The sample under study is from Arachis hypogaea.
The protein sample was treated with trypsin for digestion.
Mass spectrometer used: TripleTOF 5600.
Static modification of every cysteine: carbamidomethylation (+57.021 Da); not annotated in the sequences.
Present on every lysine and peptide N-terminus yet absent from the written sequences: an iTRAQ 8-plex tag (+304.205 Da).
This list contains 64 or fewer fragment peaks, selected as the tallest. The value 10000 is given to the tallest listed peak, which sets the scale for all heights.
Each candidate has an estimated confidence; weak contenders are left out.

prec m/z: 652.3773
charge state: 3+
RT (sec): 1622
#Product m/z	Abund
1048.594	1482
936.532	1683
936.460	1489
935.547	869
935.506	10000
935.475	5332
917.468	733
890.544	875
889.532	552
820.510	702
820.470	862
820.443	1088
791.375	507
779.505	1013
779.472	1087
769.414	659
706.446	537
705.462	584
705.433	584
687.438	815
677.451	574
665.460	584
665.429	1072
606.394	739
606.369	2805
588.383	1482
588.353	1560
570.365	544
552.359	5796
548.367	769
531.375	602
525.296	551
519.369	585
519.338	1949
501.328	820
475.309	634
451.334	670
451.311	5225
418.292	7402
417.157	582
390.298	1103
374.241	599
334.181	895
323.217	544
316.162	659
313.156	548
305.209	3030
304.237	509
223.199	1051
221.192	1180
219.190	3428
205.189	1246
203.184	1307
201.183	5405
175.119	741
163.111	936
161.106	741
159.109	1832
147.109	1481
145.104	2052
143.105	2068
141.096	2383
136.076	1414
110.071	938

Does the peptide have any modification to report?
Modifications to report: none.

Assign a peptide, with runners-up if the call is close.
1) LTSVDDIQNLTK | firm

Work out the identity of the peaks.
305.209 whole tag, 390.298 a1, 417.157 int SVDD, 418.292 b1, 451.311 y1, 501.328 b2-H2O, 519.338 b2, 552.359 y2, 588.353 b3-H2O, 606.369 b3, 665.460 y3, 687.438 b4-H2O, 705.433 b4, 769.414 y11^2, 779.505 y4, 820.470 b5, 889.532 y5-H2O, 917.468 b6-H2O, 935.506 b6, 1048.594 b7

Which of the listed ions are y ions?
y1, y2, y3, y4 and y11.